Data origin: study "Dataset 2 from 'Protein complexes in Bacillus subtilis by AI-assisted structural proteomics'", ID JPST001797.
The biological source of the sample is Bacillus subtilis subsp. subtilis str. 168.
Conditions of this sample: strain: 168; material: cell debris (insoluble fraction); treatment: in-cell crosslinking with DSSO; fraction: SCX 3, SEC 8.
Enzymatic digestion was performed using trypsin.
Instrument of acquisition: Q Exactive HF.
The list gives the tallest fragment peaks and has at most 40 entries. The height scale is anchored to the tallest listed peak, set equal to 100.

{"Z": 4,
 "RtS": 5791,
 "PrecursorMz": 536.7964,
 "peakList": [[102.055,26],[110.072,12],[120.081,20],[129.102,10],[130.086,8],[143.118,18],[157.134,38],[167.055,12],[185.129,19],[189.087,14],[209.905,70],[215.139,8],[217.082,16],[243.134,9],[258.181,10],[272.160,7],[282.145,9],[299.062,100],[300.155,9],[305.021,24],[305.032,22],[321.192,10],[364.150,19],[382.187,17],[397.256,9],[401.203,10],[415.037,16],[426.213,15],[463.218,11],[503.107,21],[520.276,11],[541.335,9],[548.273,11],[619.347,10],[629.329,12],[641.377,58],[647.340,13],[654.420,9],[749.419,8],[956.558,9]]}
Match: ALSEFVIEGIETTIPFHLK [90%]
Modifications: none | Molecular formula: C101H158N22O29 | Calculated mass: 2143.1565 Da | Error: -0.0 ppm | Species: Bacillus subtilis | Neutral mass: 2143.156 Da
What each peak is: 641.377 y5 | 157.134 a2 | 102.055 Imm-E | 120.081 Imm-F | 185.129 b2 | 364.150 internal SEF | 382.187 internal PFH | 647.340 b6 | 110.072 Imm-H | 629.329 b6-18 | 463.218 internal SEFV | 520.276 a5 | 548.273 b5 | 321.192 y5^2+ | 129.102 y1-18 | 619.347 y11-18^2+ | 401.203 b4 | 397.256 y3 | 300.155 internal IEG | 282.145 internal IEG-18 | 956.558 y8 | 130.086 y1-17 | 749.419 y13^2+ | 272.160 b3